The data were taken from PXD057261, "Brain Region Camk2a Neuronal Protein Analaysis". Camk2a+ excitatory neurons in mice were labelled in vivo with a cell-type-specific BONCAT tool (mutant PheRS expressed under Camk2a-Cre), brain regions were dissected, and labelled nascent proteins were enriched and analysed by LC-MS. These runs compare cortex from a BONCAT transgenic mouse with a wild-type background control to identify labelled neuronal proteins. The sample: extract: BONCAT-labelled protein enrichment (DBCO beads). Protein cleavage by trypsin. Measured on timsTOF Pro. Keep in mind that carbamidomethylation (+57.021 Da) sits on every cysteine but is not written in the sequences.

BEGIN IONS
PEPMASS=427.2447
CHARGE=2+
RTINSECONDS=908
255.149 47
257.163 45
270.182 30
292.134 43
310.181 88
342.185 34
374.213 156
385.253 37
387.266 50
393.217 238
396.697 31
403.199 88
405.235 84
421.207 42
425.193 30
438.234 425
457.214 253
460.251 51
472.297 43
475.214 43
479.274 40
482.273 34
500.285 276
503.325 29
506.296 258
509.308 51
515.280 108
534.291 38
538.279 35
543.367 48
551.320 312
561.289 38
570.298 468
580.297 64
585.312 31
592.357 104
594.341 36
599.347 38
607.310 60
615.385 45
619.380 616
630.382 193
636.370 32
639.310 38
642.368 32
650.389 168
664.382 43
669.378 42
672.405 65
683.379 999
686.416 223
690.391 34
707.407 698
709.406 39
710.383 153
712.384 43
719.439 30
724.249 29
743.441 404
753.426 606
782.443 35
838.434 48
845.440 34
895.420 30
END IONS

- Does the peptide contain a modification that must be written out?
  Yes, this peptide has oxidation on M5.

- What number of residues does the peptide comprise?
  7 residues.

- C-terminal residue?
  Lysine, i.e. K.

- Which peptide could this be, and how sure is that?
  * AVLIM[Oxidation]YK (near certain)

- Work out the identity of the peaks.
  y5 683.379, y5-CH4SO 619.380, y4 570.298, y4-CH4SO 506.296, y3 457.214, y3-CH4SO 393.217, internal LIM[Oxidation] 374.213, y2 310.181, y6 782.443